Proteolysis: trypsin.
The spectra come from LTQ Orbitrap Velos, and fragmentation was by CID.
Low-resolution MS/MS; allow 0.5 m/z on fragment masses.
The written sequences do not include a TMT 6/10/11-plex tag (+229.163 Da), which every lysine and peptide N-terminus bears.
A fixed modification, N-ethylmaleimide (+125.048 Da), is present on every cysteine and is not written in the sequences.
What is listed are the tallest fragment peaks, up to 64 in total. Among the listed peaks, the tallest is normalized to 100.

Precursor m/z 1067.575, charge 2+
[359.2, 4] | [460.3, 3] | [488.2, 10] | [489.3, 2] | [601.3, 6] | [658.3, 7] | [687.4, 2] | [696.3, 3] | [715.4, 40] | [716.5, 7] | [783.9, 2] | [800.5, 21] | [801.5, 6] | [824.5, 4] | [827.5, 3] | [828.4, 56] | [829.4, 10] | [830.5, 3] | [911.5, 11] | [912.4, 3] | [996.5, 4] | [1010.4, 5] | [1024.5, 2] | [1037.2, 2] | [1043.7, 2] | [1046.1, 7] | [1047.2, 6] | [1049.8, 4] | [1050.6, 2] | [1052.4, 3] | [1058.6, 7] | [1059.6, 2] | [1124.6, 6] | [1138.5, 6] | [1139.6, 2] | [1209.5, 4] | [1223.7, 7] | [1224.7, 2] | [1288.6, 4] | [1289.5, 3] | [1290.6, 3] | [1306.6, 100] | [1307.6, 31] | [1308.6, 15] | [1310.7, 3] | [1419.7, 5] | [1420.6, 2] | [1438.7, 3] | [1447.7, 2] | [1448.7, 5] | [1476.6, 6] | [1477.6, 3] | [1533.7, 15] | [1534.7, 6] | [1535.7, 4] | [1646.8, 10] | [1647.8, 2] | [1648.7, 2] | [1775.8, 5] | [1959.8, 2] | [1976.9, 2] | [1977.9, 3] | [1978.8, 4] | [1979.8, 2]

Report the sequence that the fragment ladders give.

The neutral mass of the precursor (m/z 1067.575, 2+) is 2133.135 Da.

y ions: C-terminus first, starting mass water plus a proton (19.018):
y 696.3: +677.3 = an unresolved gap
y 824.5: +128.2 = a gap that fits Q, or A + G (order open)
y 911.5: +87.0 = S
y 1010.4: +98.9 = V
y 1138.5: +128.1 = Q
y 1209.5: +71.0 = A
y 1306.6: +97.1 = P
y 1419.7: +113.1 = L/I
y 1476.6: +56.9 = G
y 1533.7: +57.1 = G
y 1646.8: +113.1 = L/I
y 1775.8: +129.0 = E
Beyond the last y ion, up to the whole peptide (MH+): 358.3 = E with the terminal +229.16

b series, reading in from the N-terminus, initial value a proton (1.007):
b1 359.2: +358.2 = E with the terminal +229.16
b2 488.2: +129.0 = E
b3 601.3: +113.1 = L/I
b4 658.3: +57.0 = G
b5 715.4: +57.1 = G
b6 828.4: +113.0 = L/I
b8 996.5: +168.1 = a gap that fits A + P (order open)
b9 1124.6: +128.1 = Q
b10 1223.7: +99.1 = V
b11 1310.7: +87.0 = S
b 1438.7: +128.0 = a gap that fits Q, or A + G (order open)
b 1959.8: +521.1 = an unresolved gap
The whole peptide (MH+ - H2O) lies 156.3 above the last b ion, matching R

These singly charged ions give only part of the sequence: EELGGLPAQVS[gap 128.0][gap 521.1]R. Read L as L or I.

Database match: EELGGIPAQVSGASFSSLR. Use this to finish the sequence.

The gap of 128.0 is GA, calculated 128.059.
The gap of 521.1 is SFSSL, calculated 521.249.
Total: 2133.127 Da calculated, 2133.135 Da from the precursor.

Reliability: confident
Fragment annotation:
359.2: b1
460.3: a2
488.2: b2
489.3: b2 iso1
601.3: b3
658.3: b4
687.4: a5
696.3: y6
715.4: b5
716.5: b5 iso1
800.5: a6
824.5: y8
828.4: b6
829.4: b6 iso1
911.5: y9
912.4: y9 iso1
996.5: b8
1010.4: y10
1058.6: p-H2O 2+
1124.6: b9
1138.5: y11
1139.6: y11 iso1
1209.5: y12
1223.7: b10
1224.7: b10 iso1
1288.6: y13-H2O
1289.5: y13-H2O iso1
1306.6: y13
1307.6: y13 iso1
1310.7: b11
1419.7: y14
1438.7: b13
1476.6: y15
1477.6: y15 iso1
1533.7: y16
1534.7: y16 iso1
1646.8: y17
1647.8: y17 iso1
1775.8: y18
1959.8: b18